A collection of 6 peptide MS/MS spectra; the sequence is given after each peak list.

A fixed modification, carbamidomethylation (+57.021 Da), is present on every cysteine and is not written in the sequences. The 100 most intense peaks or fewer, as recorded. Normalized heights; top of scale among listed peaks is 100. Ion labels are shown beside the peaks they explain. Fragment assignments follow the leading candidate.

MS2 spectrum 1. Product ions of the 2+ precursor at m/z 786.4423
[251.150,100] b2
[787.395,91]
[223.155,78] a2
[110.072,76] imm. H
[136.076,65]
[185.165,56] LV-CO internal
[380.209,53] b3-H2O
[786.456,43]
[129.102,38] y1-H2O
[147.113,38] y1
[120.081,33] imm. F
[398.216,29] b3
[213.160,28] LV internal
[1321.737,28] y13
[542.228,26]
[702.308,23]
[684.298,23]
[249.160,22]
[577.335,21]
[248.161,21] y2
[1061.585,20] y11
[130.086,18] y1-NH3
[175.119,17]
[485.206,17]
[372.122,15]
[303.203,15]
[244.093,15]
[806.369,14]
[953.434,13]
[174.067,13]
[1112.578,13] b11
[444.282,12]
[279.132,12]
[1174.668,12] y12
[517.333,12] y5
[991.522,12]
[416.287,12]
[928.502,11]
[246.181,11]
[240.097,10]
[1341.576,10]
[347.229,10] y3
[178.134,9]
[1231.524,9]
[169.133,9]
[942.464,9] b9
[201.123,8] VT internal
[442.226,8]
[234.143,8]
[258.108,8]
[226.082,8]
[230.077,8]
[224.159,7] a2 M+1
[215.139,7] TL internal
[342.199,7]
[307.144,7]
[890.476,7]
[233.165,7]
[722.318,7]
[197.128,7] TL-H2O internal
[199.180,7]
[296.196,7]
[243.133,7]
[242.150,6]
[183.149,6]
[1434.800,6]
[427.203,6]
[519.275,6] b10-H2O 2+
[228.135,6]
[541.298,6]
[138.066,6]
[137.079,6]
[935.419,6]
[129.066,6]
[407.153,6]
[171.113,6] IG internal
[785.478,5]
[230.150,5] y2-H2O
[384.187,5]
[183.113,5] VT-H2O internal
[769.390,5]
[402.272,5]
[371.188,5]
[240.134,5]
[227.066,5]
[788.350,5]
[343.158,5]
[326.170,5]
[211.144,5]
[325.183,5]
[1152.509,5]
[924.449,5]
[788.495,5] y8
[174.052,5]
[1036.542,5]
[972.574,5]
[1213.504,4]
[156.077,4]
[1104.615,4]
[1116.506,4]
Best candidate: HLFIGSEGTLGLVTK (prob. 99%)
Modified residues: none
Order not fixed by the main ion series: H1-L2, G5-E7, G8-T9

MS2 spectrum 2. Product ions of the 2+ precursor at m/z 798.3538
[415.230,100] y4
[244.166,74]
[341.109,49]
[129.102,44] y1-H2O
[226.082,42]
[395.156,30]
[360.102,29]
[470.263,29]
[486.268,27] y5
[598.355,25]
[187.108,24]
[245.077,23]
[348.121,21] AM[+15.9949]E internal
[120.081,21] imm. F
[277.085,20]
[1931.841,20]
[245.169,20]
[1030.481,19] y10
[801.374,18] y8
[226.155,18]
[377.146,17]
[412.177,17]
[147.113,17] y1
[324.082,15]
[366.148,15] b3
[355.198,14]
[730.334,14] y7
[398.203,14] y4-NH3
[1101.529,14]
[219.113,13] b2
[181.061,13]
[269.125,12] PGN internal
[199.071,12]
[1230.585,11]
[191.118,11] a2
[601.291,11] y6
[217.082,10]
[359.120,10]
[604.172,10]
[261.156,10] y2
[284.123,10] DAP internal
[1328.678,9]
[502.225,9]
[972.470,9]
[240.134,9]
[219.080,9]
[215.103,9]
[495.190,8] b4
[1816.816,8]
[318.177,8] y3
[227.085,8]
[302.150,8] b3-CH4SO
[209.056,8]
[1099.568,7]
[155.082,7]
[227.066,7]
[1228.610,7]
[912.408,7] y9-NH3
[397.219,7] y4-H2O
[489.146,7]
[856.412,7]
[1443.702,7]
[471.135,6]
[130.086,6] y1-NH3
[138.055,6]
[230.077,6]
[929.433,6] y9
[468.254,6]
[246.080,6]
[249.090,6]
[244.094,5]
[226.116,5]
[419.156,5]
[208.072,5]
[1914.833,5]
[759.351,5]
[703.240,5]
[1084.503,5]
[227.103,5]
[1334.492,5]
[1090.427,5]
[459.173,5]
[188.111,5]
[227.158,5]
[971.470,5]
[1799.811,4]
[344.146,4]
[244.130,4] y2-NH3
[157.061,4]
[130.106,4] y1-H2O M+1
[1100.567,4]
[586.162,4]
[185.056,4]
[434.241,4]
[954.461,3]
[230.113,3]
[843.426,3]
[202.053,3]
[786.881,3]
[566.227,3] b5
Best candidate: FAM[+15.9949]EATQAEDAPGNK (prob. 99%)
Modified residues: oxidation on M3
Order not fixed by the main ion series: F1-A2

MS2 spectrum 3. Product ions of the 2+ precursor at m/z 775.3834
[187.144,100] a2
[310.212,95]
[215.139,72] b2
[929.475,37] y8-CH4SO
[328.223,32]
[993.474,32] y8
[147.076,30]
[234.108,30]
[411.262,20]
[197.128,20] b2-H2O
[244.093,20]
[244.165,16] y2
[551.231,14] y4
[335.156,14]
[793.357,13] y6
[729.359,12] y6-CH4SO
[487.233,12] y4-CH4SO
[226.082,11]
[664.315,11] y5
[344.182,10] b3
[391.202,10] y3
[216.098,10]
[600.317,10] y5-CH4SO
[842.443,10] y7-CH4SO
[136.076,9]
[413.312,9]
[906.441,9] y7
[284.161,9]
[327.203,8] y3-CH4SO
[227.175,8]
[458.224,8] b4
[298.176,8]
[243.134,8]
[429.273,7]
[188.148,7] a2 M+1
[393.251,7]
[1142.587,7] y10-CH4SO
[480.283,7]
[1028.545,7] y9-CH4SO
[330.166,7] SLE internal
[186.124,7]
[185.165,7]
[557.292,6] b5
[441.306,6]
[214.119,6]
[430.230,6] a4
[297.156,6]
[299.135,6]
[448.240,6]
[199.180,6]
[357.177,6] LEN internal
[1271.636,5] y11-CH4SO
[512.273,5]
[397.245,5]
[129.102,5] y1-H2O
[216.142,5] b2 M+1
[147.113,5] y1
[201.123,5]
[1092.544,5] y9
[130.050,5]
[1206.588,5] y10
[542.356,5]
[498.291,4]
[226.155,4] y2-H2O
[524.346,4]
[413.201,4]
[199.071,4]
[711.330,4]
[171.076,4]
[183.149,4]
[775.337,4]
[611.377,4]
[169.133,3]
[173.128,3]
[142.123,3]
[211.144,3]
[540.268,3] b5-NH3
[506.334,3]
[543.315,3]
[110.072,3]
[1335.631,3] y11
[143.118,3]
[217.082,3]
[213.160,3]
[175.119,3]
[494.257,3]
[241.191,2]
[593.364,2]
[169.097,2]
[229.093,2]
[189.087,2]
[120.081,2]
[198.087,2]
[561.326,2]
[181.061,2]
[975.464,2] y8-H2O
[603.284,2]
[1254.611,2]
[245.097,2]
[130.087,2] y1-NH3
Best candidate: TLENVSLEICM[+15.9949]PK (prob. 99%)
Modified residues: oxidation on M11
Order not fixed by the main ion series: T1-L2

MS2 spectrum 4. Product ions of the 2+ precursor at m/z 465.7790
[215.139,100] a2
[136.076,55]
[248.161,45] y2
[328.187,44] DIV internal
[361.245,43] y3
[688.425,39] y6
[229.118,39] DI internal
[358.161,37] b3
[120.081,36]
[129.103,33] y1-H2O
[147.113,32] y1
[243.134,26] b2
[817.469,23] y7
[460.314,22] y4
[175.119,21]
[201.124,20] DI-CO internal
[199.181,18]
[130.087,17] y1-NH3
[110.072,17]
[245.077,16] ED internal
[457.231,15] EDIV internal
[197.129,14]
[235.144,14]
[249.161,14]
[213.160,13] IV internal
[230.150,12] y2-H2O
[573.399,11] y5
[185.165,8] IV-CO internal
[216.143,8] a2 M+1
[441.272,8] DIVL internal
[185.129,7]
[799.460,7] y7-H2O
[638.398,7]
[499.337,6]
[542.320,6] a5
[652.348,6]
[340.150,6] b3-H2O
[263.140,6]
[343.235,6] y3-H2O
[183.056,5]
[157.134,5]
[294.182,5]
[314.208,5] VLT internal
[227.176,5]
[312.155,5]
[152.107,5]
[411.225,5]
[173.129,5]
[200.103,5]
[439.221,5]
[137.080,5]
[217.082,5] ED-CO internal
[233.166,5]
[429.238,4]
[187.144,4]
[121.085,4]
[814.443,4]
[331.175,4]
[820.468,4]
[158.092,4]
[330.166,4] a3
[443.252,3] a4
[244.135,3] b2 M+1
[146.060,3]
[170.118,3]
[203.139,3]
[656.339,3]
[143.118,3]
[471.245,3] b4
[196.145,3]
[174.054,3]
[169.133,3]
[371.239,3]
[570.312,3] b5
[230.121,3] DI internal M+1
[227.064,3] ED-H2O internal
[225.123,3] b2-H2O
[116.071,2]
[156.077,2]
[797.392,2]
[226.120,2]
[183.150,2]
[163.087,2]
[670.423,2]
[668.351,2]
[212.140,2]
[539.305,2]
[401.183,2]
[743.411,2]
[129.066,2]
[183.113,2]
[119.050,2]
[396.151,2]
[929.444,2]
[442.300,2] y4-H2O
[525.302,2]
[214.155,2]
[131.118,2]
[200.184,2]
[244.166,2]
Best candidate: LEDIVLTK (prob. 99%)
Modified residues: none
Order not fixed by the main ion series: none

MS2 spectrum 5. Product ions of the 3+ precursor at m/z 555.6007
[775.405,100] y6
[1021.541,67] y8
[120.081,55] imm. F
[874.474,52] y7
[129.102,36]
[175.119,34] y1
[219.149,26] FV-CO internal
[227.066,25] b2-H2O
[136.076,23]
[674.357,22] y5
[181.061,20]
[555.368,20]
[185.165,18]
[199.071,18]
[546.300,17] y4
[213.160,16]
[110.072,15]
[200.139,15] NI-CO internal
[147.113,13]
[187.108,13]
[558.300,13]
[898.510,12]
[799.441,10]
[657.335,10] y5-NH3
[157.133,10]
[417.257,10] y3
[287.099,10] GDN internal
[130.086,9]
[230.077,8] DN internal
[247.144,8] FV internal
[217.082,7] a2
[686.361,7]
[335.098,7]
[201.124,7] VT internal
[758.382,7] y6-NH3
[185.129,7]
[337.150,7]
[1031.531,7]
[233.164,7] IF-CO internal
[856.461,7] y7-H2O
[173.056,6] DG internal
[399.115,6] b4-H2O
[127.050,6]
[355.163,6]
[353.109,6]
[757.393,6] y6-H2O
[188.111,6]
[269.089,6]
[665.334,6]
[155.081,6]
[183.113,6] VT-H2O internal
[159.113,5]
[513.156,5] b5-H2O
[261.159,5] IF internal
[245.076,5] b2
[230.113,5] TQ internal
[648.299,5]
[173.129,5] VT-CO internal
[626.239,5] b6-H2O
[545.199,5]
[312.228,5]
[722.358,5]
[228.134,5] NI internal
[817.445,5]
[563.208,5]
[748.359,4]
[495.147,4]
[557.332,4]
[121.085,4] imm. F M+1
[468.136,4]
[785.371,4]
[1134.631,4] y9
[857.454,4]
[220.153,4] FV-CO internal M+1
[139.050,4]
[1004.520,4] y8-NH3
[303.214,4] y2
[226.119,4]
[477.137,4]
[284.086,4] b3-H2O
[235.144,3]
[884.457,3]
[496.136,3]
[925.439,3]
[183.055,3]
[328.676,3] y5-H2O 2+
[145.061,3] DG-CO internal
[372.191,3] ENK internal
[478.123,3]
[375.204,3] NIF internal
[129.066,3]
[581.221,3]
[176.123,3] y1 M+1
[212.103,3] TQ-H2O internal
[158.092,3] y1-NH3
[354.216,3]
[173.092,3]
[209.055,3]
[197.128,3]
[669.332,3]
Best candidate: EDGDNIFVTQENKR (prob. 99%)
Modified residues: none
Order not fixed by the main ion series: E1-D2, G3-N5

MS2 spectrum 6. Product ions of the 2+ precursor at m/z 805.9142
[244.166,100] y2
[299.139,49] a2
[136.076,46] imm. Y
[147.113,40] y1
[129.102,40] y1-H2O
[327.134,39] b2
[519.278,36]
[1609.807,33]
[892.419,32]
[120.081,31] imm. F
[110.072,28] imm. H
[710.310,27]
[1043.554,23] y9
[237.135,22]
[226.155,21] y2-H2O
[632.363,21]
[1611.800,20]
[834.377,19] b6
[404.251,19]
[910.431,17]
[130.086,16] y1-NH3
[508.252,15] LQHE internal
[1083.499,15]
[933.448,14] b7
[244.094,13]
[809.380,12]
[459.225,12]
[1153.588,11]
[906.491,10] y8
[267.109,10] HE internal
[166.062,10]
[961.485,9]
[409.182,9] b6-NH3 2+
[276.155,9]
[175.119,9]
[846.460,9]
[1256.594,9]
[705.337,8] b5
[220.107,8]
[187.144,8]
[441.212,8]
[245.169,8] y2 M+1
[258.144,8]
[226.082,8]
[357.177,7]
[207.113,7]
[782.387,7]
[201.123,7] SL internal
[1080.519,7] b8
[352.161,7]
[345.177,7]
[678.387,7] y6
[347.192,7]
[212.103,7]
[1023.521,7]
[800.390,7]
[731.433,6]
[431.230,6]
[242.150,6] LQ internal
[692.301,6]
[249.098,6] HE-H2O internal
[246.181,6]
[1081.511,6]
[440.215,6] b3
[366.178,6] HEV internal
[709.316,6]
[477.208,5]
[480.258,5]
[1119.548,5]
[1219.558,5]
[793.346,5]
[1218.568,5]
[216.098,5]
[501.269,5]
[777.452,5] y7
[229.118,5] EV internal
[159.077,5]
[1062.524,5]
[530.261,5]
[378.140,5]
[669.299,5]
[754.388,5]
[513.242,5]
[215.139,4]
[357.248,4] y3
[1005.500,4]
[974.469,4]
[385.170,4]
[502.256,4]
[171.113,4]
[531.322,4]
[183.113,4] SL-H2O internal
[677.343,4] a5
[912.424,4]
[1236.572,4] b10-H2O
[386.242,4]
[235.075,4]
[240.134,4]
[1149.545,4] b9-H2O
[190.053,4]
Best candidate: YYLQHEVFSSLPK (prob. 99%)
Modified residues: none
Order not fixed by the main ion series: none

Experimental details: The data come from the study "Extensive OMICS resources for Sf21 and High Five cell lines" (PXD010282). Organisms in this study: Spodoptera frugiperda and Trichoplusia ni. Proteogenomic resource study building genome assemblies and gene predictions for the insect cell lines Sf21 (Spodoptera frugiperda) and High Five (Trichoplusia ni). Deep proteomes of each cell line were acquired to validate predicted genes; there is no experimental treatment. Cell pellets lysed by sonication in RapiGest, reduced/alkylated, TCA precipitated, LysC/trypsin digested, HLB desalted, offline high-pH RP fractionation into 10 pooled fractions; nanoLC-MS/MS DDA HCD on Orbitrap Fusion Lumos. Protease: trypsin. Multiply charged fragments may be listed at their singly charged m/z, since the data were charge-deconvoluted.